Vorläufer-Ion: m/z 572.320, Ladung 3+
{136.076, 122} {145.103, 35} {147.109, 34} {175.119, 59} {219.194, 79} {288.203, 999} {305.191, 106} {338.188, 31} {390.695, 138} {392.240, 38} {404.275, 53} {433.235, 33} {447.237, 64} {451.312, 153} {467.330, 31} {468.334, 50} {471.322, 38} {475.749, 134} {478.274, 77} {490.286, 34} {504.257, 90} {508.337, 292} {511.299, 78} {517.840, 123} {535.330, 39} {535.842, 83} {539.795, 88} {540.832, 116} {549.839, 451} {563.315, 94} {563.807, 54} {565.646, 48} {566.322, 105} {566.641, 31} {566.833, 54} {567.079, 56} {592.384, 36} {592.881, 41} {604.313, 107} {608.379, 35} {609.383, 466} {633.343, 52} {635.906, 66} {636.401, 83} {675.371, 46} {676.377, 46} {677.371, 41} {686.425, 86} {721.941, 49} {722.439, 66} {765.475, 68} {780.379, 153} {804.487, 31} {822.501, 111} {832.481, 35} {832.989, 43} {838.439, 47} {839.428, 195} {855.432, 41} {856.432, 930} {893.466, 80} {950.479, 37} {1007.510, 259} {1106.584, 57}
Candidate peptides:
1) (itraq8)-VNDM(ox)LGGVTGK(itraq8) (confidence 90%)
PTMs: an iTRAQ 8-plex tag on the N-terminus, oxidation on M4 and an iTRAQ 8-plex tag on K11 | Chemical formula: C59[13C]14H127N19[15N]2O23S | Calculated monoisotopic mass: 1713.9545 Da | Intensity explained: 28% | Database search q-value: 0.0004 | Protein: PspA/IM30 family protein (PTTT1_LOCUS54955, A0A8J9U0R0) | Residues: 115-125 | Order not fixed by the main ion series: N2-D3
Annotated peaks: {"y1 +K(itraq8)": 451.312, "y2 +G": 508.337, "y3 +T": 609.383, "y3²⁺": 305.191, "y5 +GV": 765.475, "y6 +G": 822.501, "b1 +(itraq8)-V": 404.275, "b3 +ND": 633.343, "b4 +M(ox)": 780.379, "b5 +L": 893.466, "b6 +G": 950.479, "b7 +G": 1007.510, "b8 +V": 1106.584, "y6-H2O": 804.487, "parent-H2O³⁺": 566.322, "parent-NH3³⁺": 566.641}

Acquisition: The sample comes from Phaeodactylum tricornutum. The sample: material: cells. Digested with trypsin. Spectra were acquired on LTQ Orbitrap Velos.